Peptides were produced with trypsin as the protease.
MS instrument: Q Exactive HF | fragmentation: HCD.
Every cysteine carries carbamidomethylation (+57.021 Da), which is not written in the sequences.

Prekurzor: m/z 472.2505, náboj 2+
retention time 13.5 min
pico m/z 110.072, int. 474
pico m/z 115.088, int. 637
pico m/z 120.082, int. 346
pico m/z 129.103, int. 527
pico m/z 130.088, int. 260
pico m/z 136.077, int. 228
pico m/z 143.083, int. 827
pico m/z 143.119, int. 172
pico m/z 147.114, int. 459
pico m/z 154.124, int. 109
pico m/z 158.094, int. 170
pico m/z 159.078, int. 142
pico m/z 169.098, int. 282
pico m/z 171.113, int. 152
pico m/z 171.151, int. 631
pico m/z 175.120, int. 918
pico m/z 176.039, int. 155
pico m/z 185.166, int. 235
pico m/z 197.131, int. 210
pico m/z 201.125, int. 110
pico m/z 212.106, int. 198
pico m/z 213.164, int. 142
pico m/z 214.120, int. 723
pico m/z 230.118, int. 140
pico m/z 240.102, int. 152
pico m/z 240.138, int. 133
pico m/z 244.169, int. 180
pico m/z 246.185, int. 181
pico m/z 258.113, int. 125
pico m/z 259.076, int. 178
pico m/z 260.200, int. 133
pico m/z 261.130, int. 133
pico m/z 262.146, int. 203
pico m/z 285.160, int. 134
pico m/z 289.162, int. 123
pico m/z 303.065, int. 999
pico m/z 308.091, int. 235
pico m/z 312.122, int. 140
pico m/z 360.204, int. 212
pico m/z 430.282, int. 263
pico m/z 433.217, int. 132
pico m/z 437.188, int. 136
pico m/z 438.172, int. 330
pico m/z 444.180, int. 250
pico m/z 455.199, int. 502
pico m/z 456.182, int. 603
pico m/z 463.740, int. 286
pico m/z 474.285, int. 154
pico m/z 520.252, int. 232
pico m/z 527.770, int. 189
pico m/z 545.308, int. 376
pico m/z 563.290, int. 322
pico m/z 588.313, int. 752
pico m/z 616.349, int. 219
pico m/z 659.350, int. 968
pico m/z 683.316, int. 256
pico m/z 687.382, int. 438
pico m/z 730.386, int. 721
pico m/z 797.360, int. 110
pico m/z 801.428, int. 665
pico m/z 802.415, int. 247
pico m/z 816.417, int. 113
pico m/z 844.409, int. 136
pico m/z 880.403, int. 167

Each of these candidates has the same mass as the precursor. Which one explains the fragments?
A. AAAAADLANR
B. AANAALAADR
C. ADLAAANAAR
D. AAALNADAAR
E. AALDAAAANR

Option A: AAAAADLANR. The b and y ion matches total 10 for A, 6 for B, 1 for C, 5 for D and 5 for E.

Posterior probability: 99%
Ions assigned: y(6) (659.350), y(1) (175.120), b(2) (143.083), y(5) (588.313), b(3) (214.120), y(7) (730.386), y(8) (801.428), a(2) (115.088), parent-17^2+ (463.740), y(3) (360.204), y(1)-17 (158.094), b(4) (285.160), y(2) (289.162)
Probable second peptide in the scan: QEAADAALR/2 at m/z 472.74, with b(2) (258.113), y(4) (430.282), y(5) (545.308), y(6) (616.349), y(7) (687.382)